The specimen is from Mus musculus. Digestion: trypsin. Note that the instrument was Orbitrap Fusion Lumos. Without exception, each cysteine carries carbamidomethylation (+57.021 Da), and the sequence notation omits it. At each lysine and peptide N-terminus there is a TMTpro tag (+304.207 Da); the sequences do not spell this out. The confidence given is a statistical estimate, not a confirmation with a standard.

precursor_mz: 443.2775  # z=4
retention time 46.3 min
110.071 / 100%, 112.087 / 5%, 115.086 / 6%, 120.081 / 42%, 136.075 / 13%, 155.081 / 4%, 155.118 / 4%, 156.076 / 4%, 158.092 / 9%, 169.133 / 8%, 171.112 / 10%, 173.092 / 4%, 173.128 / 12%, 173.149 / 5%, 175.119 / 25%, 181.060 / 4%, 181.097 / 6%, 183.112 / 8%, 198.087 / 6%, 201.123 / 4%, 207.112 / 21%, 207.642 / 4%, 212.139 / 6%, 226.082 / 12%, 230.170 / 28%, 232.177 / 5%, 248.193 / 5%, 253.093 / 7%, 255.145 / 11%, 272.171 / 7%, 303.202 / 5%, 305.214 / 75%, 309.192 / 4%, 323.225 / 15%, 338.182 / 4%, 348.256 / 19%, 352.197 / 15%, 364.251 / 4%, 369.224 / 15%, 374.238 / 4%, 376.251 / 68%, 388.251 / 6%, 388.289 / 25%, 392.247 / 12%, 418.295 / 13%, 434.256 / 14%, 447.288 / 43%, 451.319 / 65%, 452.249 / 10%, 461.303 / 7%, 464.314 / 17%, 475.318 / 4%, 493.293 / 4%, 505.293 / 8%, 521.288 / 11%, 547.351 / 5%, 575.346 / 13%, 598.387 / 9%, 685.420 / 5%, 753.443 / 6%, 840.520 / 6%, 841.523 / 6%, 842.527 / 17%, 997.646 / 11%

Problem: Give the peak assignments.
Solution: y1 +R 175.12; y2 +P 272.17; y3 +P 369.22; y6 +PVK 997.65; b1 +A 376.25; b2 +A 447.29; b3 +Q 575.35; y1-NH3 158.09; y2-NH3 255.15; y3-NH3 352.20; a1 348.26; a3 547.35; immonium R-NH3 112.09; intact tag 305.21

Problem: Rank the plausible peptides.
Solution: AAQPTPVKPPR - very high

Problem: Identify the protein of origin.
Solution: Caveolae-associated protein 3 (Cavin3, Q91VJ2), residues 198 to 208.